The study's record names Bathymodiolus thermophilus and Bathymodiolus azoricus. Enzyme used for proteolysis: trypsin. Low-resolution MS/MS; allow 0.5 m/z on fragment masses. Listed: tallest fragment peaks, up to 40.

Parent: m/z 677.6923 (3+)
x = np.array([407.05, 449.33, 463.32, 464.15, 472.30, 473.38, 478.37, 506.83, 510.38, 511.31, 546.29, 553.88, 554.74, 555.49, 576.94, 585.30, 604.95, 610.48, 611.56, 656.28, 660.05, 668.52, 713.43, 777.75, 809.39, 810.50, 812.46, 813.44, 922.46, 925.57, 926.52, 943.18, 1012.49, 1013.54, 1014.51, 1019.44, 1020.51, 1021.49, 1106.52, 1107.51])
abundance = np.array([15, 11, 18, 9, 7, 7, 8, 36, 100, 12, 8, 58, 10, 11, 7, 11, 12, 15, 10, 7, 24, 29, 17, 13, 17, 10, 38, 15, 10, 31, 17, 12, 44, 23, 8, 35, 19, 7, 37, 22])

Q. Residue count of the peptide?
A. It has 18 residues.

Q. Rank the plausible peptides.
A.
* KDDIIQVISPIDDTPAYK	firm

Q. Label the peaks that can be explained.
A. b7(2+) = 407.05; b8(2+) = 463.32; b4 = 472.30; y4 = 478.37; b9(2+) = 506.83; y9(2+) = 510.38; b10-H2O(2+) = 546.29; y10(2+) = 553.88; b10(2+) = 555.49; b5 = 585.30; y11(2+) = 610.48; y12(2+) = 660.05; b6 = 713.43; b14(2+) = 777.75; y7 = 809.39; y7 iso1 = 810.50; b7 = 812.46; b7 iso1 = 813.44; y8 = 922.46; b8 = 925.57; b8 iso1 = 926.52; b17(2+) or y17-H2O(2+) = 943.18; b9 = 1012.49; b9 iso1 = 1013.54; y9 = 1019.44; y9 iso1 = 1020.51; y10 = 1106.52; y10 iso1 = 1107.51

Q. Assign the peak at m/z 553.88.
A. You are looking at y10(2+) at m/z 553.88, which corresponds to the last 10 residues (SPIDDTPAYK), charge 2+.

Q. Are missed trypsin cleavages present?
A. 1, after K1.

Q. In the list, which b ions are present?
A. b4, b5, b6, b7, b8, b9, b10 and b14.